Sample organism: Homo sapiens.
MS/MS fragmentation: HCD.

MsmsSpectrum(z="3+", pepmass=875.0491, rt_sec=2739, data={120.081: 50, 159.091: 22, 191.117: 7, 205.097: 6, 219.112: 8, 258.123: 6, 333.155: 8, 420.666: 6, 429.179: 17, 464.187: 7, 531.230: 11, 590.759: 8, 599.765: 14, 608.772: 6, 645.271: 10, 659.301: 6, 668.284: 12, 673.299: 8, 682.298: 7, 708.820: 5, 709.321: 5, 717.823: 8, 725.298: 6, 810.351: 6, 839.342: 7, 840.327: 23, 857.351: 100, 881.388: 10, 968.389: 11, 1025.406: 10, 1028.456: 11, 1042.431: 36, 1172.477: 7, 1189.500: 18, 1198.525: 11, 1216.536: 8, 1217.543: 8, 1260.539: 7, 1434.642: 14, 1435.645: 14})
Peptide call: WATGEHQAFTSFAFGQPDNHGFGN (confident, 99%)
Modifications: none
Precursor error: -2.2 ppm
Backbone bonds with an ion: 13 of 23
Observed mass: 2622.125 Da
Peak assignments: 531.230 y5, 645.271 y6 +N, 857.351 y8 +PD, 429.179 y8^2+, 1042.431 y10 +GQ, 1189.500 y11 +F, 1260.539 y12 +A, 258.123 b2 +WA, 682.298 b6, 810.351 b7 +Q, 881.388 b8 +A, 1028.456 b9 +F, 1216.536 b11 +TS, 608.772 b11^2+, 1434.642 b13 +FA, 717.823 b13^2+, 1217.543 b22^2+, 839.342 y8-H2O, 840.327 y8-NH3, 420.666 y8-NH3^2+, 968.389 y9-NH3, 1025.406 y10-NH3, 1172.477 y11-NH3, 1198.525 b11-H2O, 599.765 b11-H2O^2+, 673.299 b12-H2O^2+, 708.820 b13-H2O^2+, 191.117 internal AF-CO, 205.097 internal FG, 219.112 internal AF, 333.155 internal FGQ, 464.187 internal PDNH, 120.081 immonium F, 159.091 immonium W, 709.321 b13-H2O^2+ M+1, 1435.645 b13 M+1